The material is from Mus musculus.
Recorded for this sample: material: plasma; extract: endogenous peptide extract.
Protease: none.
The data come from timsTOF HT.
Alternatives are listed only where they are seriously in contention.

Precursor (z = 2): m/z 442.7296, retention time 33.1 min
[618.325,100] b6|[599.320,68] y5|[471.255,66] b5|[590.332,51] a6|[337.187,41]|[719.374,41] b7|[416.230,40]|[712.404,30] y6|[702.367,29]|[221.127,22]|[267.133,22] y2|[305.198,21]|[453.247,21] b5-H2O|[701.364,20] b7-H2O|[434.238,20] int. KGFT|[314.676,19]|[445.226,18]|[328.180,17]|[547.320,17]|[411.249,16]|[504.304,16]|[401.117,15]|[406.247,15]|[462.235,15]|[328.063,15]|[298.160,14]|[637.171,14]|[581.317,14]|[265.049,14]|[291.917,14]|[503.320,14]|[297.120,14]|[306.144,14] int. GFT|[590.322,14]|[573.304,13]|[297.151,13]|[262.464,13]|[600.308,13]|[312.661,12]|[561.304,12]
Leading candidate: DGLKGFTF (99%)
Modified residues: none; Formula: C42H61N9O12; Precursor error: +0.8 ppm; Share of listed intensity explained: 47%; Bonds covered: 5 of 7; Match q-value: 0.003; Protein: Transmembrane protein 135 (Tmem135, Q9CYV5); Location: 173-180; Organism: Mus musculus